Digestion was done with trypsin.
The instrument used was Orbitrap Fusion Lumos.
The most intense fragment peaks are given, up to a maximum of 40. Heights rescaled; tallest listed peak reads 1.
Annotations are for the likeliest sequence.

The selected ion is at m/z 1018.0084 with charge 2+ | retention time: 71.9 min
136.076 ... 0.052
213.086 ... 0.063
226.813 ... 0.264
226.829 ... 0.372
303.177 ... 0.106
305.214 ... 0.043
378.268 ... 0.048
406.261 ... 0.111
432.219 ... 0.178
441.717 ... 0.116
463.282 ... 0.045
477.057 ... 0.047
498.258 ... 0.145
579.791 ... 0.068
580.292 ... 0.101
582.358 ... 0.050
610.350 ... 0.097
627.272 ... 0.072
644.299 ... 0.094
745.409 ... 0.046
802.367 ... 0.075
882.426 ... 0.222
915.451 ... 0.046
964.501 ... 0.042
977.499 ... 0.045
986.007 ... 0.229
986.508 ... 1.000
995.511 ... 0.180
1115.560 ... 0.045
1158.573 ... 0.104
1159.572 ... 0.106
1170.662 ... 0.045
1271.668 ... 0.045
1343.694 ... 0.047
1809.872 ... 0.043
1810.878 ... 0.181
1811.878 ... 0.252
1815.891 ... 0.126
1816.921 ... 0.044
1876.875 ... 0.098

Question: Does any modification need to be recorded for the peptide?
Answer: Yes. Mods: a TMTpro tag on the N-terminus and oxidation on M5.

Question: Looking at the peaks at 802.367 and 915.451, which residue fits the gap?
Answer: gap=113.084; residue=leucine or isoleucine (L/I); residue mass=113.084

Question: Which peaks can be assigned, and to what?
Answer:
prec-CH4SO^2+ 986.007
y3 432.219
b1 406.261
y2 303.177
b3 610.350
y5 644.299
y7 802.367
y5-NH3 627.272
imm Y 136.076
a3 582.358
a1 378.268
y8 915.451
b2 463.282
y10 1115.560
intact tag 305.214

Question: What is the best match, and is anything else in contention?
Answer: (+304.21)-TGFYM(+15.99)SLIGTPDEQR
Confidence: firm, 99%
Other contenders: none in contention

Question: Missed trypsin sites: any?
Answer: No.

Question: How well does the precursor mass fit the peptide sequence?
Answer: By calculation the m/z is 1018.0099, which means an error of -1.5 ppm.

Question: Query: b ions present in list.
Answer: b1, b2 and b3.